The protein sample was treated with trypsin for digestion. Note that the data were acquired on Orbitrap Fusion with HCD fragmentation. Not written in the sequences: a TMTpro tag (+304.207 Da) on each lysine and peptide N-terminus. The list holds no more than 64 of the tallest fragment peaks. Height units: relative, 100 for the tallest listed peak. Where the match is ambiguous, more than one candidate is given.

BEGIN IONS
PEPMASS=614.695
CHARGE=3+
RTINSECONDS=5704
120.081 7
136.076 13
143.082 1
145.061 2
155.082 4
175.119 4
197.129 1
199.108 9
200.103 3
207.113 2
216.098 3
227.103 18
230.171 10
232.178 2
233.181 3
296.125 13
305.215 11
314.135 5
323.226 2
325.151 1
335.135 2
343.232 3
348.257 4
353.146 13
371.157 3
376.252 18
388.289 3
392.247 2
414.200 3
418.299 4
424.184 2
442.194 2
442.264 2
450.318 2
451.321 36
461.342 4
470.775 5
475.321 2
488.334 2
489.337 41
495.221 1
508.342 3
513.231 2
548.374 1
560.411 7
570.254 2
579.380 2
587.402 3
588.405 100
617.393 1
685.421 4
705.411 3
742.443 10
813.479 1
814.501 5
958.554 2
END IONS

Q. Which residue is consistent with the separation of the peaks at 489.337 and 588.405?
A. The step is 99.068; valine (V) has residue mass 99.068 and matches it.

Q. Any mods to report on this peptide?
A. No.

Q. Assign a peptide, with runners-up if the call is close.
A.
#1 ALVPESGAAGAYK - confident, 99%

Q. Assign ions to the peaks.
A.
ion	m/z
imm. Y	136.076
int(AA)	143.082
int(SG)	145.061
int(VP)	197.129
int(PE-CO)	199.108
int(GAA)	200.103
int(SGA)	216.098
int(PE)	227.103
int(PES-H2O)	296.125
tag ion	305.215
int(PES)	314.135
a1	348.257
int(PESG)	371.157
b1	376.252
int(PESGA)	442.194
y1	451.321
a2	461.342
b2	489.337
int(PESGAA)	513.231
a3	560.411
b3	588.405
y3	685.421
y4	742.443
y5	813.479
b5	814.501
b7	958.554

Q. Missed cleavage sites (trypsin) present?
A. None were missed.

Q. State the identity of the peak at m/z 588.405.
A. Ion b3 is the peak at m/z 588.405: the first 3 residues (ALV), charge 1+.